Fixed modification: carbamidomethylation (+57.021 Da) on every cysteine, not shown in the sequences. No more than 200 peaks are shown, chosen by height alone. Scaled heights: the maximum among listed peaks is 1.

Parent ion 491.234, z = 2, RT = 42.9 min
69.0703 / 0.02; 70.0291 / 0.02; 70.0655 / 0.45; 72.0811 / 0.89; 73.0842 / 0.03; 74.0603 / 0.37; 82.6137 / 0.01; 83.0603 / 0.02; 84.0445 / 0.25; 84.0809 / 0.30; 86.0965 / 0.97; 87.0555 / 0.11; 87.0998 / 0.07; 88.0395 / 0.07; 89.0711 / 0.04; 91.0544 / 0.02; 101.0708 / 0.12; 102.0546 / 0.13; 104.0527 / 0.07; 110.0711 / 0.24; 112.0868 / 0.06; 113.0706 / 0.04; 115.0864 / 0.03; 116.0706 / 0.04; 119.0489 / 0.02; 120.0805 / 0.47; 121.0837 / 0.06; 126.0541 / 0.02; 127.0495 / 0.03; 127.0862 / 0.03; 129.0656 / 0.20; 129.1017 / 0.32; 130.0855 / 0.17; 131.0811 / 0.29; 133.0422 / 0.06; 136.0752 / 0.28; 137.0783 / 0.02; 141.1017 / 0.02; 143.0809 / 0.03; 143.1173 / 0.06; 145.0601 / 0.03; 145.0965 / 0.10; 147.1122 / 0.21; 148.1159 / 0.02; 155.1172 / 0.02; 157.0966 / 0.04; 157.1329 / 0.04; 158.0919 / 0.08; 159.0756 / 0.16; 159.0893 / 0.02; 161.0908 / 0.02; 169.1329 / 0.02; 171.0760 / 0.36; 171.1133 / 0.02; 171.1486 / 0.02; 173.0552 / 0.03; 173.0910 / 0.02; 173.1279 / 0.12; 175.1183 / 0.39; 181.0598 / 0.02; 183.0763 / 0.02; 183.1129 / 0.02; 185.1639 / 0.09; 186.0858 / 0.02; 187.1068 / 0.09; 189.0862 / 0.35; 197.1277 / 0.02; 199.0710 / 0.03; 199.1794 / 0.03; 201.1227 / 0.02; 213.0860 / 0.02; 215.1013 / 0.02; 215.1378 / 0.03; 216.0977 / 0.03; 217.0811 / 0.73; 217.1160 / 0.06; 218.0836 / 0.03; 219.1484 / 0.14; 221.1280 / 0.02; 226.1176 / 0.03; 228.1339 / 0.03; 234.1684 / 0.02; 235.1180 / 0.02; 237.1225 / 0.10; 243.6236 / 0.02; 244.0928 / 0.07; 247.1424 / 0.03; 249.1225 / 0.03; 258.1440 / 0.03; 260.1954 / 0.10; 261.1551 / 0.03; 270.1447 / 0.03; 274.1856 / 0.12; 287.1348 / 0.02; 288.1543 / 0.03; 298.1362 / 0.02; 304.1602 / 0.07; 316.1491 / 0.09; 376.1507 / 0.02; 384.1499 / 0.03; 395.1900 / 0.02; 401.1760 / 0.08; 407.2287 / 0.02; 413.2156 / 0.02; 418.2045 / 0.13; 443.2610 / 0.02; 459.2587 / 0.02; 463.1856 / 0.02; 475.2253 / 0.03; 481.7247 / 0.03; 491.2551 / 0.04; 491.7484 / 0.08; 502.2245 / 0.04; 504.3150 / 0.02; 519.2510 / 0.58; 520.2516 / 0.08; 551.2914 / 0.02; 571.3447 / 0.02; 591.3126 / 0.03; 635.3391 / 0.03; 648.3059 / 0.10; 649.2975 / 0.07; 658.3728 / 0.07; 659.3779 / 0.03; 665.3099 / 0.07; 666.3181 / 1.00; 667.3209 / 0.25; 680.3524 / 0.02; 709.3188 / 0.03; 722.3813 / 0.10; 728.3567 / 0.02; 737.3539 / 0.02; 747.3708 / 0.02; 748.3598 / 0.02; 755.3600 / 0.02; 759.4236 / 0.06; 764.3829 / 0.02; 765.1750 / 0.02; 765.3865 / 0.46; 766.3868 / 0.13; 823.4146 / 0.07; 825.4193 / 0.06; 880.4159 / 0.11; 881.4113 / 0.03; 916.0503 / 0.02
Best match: TDVFTNER
How sure: high, 99%
Close rivals: none in contention
Modifications: none | Elemental formula: C41H64N12O16 | Matched intensity: 52% | Bonds covered: 7 of 7 | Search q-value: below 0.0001 | Measured neutral mass: 980.453 Da
Annotation:
72.0811,imm V
73.0842,imm V M+1
74.0603,a1+
84.0445,imm E-H2O
87.0555,imm N
88.0395,imm D
102.0546,imm E
112.0868,imm R-NH3
120.0805,imm F
121.0837,imm F M+1
158.0919,y1-NH3+
175.1183,y1+
187.1068,internal-DV-CO
189.0862,a2+
199.0710,b2-H2O+
215.1013,internal-DV
216.0977,internal-TN
217.0811,b2+
218.0836,b2+ M+1
219.1484,internal-VF-CO
221.1280,internal-FT-CO
244.0928,internal-NE
247.1424,internal-VF
249.1225,internal-FT
287.1348,y2-NH3+
288.1543,a3+
298.1362,b3-H2O+
304.1602,y2+
316.1491,b3+
401.1760,y3-NH3+
418.2045,y3+
502.2245,y4-NH3+
519.2510,y4+
520.2516,y4+ M+1
648.3059,y5-H2O+
649.2975,y5-NH3+
666.3181,y5+
667.3209,y5+ M+1
747.3708,y6-H2O+
748.3598,y6-NH3+
765.3865,y6+
766.3868,y6+ M+1
880.4159,y7+
881.4113,y7+ M+1

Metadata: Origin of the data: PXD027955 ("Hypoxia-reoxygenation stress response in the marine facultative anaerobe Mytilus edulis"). The biological material was derived from Mytilus edulis. The sample: material: digestive gland mitochondria; extract: phosphoprotein enrichment; treatment: normoxic control. Protease for the digest: trypsin. Analysis was carried out on Q Exactive.